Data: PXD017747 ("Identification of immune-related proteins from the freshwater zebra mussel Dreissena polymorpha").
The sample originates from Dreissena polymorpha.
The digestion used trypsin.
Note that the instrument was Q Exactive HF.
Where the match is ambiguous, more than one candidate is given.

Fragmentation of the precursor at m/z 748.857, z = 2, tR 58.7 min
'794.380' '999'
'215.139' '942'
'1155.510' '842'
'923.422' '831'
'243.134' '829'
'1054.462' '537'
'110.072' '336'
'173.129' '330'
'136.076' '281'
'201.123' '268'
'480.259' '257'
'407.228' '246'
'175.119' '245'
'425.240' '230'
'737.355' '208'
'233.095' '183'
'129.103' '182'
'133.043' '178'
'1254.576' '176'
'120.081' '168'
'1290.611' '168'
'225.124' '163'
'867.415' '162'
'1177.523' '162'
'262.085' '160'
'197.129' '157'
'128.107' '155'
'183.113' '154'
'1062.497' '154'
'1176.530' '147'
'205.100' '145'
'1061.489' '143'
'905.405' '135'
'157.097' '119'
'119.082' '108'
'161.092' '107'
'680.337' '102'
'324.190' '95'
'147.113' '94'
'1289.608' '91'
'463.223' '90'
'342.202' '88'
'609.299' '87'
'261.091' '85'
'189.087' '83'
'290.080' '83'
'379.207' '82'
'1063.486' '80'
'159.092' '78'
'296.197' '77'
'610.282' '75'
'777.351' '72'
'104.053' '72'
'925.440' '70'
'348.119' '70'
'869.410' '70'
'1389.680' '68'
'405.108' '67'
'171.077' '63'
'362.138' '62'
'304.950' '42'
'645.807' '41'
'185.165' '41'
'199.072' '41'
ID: ELVTMEGGAETGFR
Match probability: 0.99
Elemental formula: C63H101N17O23S; Calculated mass: 1495.6977 Da; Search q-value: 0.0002; Precursor neutral mass: 1495.699 Da; Stretches of unproven order: E1-L2, G12-F13
Fragment annotation:
104.05	immonium M
120.08	immonium F
173.13	int VT-CO
175.12	y1
183.11	int VT-H2O
201.12	int VT
205.10	int TM-CO
215.14	a2
225.12	b2-H2O
233.10	int TM
243.13	b2
261.09	int ME
324.19	b3-H2O
342.20	b3
362.14	int TME
379.21	y3
425.24	b4-H2O
480.26	y4
609.30	y5
680.34	y6
737.36	y7
777.35	y8-NH3
794.38	y8
905.41	y9-H2O
923.42	y9
1054.46	y10
1155.51	y11
1254.58	y12